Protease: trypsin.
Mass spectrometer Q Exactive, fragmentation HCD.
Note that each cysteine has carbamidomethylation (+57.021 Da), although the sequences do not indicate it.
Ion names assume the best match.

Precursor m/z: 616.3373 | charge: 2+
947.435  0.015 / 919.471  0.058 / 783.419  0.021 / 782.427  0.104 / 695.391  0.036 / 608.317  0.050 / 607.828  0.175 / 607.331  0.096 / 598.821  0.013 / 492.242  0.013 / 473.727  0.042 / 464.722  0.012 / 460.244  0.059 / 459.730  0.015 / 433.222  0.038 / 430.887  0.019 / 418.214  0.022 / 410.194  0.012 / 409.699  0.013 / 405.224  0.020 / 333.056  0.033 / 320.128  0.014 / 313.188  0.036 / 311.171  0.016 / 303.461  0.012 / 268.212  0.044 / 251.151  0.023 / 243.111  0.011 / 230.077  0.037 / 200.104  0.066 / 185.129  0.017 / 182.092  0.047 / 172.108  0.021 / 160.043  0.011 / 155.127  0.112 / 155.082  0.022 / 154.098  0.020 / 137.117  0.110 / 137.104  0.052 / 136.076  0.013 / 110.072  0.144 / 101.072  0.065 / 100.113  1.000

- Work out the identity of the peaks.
  607.828 precursor-NH3 2+, 110.072 imm H, 155.127 y(1), 137.117 y(1)-H2O, 782.427 y(7), 607.331 precursor-H2O 2+, 200.104 b(2), 101.072 a(1), 460.244 y(8) 2+, 182.092 b(2)-H2O, 268.212 y(2), 473.727 b(9)-H2O 2+, 433.222 b(4)-NH3, 695.391 y(6), 313.188 b(3), 251.151 int LH, 172.108 a(2), 185.129 int AL, 947.435 b(9)-NH3, 409.699 b(8)-H2O 2+, 410.194 b(8)-NH3 2+, 243.111 int QN

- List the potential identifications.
  QALHSGQNQLK[Label:13C(6)15N(2)] (prob. 0.99)